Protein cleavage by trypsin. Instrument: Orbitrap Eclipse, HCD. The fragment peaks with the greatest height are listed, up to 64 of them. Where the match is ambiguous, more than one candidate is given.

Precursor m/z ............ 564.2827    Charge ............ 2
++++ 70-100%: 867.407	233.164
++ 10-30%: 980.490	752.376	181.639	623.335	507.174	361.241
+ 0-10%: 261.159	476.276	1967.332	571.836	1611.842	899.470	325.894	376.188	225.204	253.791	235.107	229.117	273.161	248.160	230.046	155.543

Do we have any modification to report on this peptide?
None to report.

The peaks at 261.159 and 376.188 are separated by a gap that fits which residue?
The two peaks differ by 115.029; this matches aspartate (D), residue mass 115.027.

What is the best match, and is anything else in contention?
FLDEFDLTK
Estimated confidence: near certain

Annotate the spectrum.
* 248.160 = y2 +TK
* 361.241 = y3 +L
* 476.276 = y4 +D
* 623.335 = y5 +F
* 752.376 = y6 +E
* 867.407 = y7 +D
* 980.490 = y8 +L
* 261.159 = b2 +FL
* 376.188 = b3 +D
* 233.164 = a2
* 229.117 = int LD
* 507.174 = int DEFD

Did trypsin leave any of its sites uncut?
Missed sites: 0.

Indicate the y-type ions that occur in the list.
y2, y3, y4, y5, y6, y7 and y8.

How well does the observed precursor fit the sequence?
By calculation the m/z is 564.2846, which means an error of -3.4 ppm.